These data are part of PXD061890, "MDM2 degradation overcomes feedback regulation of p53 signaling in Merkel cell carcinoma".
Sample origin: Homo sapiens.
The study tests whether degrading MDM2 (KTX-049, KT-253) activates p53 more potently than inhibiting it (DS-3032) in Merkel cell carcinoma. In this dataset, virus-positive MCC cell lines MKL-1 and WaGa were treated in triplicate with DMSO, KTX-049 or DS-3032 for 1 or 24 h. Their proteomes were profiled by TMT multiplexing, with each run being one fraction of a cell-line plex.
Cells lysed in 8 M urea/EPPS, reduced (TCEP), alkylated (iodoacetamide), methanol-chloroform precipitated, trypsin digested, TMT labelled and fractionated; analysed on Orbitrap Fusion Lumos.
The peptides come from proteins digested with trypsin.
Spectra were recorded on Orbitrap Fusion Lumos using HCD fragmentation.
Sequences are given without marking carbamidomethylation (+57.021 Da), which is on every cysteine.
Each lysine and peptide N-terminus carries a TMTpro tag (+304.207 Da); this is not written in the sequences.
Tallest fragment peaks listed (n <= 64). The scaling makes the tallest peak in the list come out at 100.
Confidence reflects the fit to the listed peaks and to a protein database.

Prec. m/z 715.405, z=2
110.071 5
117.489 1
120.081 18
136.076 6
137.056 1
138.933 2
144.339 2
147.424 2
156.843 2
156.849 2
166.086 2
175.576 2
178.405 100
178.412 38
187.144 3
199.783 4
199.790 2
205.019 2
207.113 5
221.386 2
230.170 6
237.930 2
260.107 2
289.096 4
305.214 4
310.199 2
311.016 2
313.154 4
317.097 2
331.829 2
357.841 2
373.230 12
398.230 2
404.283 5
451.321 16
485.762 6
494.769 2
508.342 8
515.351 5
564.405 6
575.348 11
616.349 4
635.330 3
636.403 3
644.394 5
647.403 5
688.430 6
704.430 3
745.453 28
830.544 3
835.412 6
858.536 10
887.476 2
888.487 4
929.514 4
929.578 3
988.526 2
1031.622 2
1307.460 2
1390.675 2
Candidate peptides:
#1 VGNLGLATSFF | 0.99
Calculated monoisotopic mass: 1428.7938 Da | Precursor neutral mass: 1428.795 Da | Peptide ends: one end was not made by the enzyme | Residues the ladder does not order: G2-N3, T8-S9
Ions assigned: 120.081 immonium F, 166.086 y1, 305.214 whole tag, 313.154 y2, 404.283 b1, 575.348 b3, 688.430 b4, 745.453 b5, 830.544 a6, 858.536 b6, 929.578 b7